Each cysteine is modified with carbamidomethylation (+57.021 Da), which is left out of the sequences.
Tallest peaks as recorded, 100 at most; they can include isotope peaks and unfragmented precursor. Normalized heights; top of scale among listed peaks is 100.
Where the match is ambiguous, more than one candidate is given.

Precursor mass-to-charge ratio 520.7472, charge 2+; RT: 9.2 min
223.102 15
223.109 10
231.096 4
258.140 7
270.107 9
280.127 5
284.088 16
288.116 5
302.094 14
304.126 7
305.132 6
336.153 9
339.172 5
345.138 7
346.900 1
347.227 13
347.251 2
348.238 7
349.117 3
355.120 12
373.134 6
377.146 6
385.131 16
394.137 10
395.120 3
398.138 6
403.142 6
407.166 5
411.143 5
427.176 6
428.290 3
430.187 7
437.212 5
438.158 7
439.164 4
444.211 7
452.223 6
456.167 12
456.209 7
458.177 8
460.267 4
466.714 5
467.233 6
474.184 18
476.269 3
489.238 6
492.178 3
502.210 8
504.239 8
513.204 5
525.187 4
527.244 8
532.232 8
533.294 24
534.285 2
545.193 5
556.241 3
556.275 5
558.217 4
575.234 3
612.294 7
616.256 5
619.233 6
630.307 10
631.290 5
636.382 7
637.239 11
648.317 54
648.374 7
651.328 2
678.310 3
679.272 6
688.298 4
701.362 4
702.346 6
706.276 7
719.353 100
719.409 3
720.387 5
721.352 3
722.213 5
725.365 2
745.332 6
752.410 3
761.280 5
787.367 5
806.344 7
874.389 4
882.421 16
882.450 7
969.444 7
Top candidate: ASYADGETVK
Estimated confidence: secure
PTMs: none
Mass error: -2.3 ppm
Explained intensity: 36%
Cleavages seen: 7 of 9
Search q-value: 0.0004
Measured neutral mass: 1039.480 Da
Residues the ladder does not order: T8-K10
Labelled peaks:
347.227 → y3
476.269 → y4
533.294 → y5
648.317 → y6
719.353 → y7
882.421 → y8
969.444 → y9
258.140 → y5-H2O²⁺
630.307 → y6-H2O
631.290 → y6-NH3
304.126 → b3-H2O
270.107 → int(GET-H2O)
288.116 → int(GET)
373.134 → int(ADGE)
403.142 → int(DGET)

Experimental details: Proteins were subjected to digestion with trypsin. Acquired on timsTOF Pro.